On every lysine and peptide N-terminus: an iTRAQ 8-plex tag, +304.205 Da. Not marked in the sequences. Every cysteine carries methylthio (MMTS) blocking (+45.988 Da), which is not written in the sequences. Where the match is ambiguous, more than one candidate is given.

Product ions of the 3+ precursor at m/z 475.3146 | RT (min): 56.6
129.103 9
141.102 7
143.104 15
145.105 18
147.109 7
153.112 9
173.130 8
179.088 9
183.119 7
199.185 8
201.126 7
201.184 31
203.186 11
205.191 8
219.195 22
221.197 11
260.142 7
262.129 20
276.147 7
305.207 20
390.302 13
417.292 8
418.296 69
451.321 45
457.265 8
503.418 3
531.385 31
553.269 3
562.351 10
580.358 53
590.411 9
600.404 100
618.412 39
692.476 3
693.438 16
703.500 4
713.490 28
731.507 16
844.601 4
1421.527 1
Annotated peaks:
y1	451.321
y2	580.358
y3	693.438
b1	418.296
b2	531.385
b3	618.412
b4	731.507
y2-18	562.351
b3-18	600.404
b4-18	713.490
a1	390.302
a3	590.411
a4	703.500
Best hit: LLSLLEK (confidence 75%) / LISLIEK (confidence 20%)
These differ only by I and L, which have the same mass.
Measured neutral mass: 1422.922 Da

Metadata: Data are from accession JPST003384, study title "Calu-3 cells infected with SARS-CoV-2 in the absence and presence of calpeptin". Species: Homo sapiens. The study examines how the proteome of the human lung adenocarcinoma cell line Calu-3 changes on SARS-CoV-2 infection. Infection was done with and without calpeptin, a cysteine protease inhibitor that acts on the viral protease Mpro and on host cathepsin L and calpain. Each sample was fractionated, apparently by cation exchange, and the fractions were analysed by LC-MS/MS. Conditions of this sample: strain: Calu-3; material: cells. Proteolysis: trypsin. Instrument of acquisition: TripleTOF 5600.